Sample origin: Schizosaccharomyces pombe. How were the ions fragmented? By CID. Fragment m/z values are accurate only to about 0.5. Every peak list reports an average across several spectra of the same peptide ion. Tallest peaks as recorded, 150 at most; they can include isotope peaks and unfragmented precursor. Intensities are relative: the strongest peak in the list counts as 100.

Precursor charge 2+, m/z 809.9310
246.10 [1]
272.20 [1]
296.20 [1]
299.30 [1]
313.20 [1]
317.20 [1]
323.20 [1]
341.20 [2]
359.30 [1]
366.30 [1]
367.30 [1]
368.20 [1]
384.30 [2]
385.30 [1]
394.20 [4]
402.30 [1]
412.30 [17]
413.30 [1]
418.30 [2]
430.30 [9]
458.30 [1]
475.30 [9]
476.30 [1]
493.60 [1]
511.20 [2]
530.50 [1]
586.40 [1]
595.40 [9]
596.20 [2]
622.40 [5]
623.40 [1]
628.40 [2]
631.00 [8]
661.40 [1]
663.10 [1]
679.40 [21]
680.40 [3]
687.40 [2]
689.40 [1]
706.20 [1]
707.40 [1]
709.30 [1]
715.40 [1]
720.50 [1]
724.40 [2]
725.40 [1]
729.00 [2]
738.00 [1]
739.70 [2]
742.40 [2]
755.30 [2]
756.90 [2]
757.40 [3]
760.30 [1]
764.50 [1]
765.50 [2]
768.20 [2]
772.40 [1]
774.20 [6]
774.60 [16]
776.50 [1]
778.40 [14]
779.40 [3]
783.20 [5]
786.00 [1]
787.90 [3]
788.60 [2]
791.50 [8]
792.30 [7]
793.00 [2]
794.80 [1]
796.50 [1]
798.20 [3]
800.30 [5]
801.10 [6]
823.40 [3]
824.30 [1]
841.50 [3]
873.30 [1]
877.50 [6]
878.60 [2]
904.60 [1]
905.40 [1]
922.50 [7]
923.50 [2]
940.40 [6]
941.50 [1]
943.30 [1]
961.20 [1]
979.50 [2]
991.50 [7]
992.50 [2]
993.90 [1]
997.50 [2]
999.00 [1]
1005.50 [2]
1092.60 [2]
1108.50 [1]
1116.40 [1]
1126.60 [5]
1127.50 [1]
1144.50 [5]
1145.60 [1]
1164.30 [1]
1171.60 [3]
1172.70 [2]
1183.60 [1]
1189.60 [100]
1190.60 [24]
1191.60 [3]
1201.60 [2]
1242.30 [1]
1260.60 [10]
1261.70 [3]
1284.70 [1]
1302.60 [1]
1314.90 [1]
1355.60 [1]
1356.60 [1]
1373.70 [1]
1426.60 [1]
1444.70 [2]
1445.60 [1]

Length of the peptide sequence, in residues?
Length: 17 residues.

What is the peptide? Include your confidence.
SGTLAPSQVVGFGTAAR
Probability: 99%

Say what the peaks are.
y12+ 1189.60
y12+ isotope 1190.60
y7+ 679.40
b5-H2O+ 412.30
y8+ 778.40
y13+ 1260.60
y12++ 595.40
y5+ 475.30
b5+ 430.30
y13++ 631.00
b10-H2O+ 922.50
b10+ 940.40
y9+ 877.50
parent-H2O++ 801.10
y6+ 622.40
b12+ 1144.50
b12-H2O+ 1126.60
y8+ isotope 779.40
b9-H2O+ 823.40
y7+ isotope 680.40
y12-H2O+ 1171.60
b9+ 841.50
y13+ isotope 1261.70
b4-H2O+ 341.20
y14++ 687.40
y10+ 1005.50
b8-H2O+ 724.40
y4+ 418.30
y11+ 1092.60
y12-H2O+ isotope 1172.70
y9+ isotope 878.60
b12-H2O+ isotope 1127.50
b5-H2O+ isotope 413.30
b12+ isotope 1145.60
b10+ isotope 941.50
y6+ isotope 623.40
b9-H2O+ isotope 824.30
y5+ isotope 476.30

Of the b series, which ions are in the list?
b5, b9, b10 and b12.

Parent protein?
Probable cysteine desulfurase, mitochondrial (SPBC21D10.11c, O74351), residues 338 to 354.

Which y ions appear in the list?
y4, y5, y6, y7, y8, y9, y10, y11, y12, y13 and y14.

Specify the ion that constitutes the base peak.
You are looking at y12+ at m/z 1189.60, which corresponds to the last 12 residues (PSQVVGFGTAAR), charge 1+.